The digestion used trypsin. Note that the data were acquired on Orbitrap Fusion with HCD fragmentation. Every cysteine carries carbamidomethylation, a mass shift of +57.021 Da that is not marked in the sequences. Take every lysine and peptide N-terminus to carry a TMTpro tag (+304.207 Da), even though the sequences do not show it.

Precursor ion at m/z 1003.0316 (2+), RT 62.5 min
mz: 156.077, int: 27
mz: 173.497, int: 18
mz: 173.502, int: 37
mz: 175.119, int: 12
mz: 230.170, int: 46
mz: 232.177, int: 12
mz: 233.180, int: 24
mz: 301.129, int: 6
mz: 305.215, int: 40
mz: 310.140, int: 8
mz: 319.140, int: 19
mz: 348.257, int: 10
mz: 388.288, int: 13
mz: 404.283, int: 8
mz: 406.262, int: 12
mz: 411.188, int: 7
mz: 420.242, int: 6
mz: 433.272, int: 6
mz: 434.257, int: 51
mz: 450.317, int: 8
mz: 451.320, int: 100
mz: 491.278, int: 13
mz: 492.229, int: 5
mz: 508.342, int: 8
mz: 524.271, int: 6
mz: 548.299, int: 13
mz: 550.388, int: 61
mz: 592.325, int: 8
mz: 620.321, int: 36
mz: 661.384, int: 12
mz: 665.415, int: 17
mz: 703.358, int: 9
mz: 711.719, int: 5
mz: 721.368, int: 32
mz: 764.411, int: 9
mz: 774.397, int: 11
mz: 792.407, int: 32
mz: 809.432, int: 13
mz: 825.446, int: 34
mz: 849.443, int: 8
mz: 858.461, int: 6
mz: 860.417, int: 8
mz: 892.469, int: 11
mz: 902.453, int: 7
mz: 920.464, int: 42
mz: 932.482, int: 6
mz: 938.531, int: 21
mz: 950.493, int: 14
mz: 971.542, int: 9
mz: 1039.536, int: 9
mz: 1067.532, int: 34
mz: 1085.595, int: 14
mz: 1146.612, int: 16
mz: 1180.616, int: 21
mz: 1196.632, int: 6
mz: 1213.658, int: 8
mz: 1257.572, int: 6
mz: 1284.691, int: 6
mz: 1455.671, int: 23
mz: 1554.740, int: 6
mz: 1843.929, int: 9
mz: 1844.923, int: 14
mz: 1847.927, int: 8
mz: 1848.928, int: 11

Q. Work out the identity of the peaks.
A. 451.320 y1 +K | 550.388 y2 +V | 665.415 y3 +D | 825.446 y4 +C | 938.531 y5 +L | 1085.595 y6 +F | 1213.658 y7 +Q | 1284.691 y8 +A | 434.257 b1 +E | 491.278 b2 +G | 620.321 b3 +E | 721.368 b4 +T | 792.407 b5 +A | 920.464 b6 +Q | 1067.532 b7 +F | 1180.616 b8 +L | 1455.671 b10 +CD | 1554.740 b11 +V | 1196.632 y7-NH3 | 703.358 b4-H2O | 774.397 b5-H2O | 902.453 b6-H2O | 406.262 a1 | 592.325 a3 | 764.411 a5 | 892.469 a6 | 1039.536 a7 | 305.215 intact tag

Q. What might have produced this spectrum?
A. EGETAQFLCDVK (99%)

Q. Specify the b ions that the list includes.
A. b1, b2, b3, b4, b5, b6, b7, b8, b10 and b11.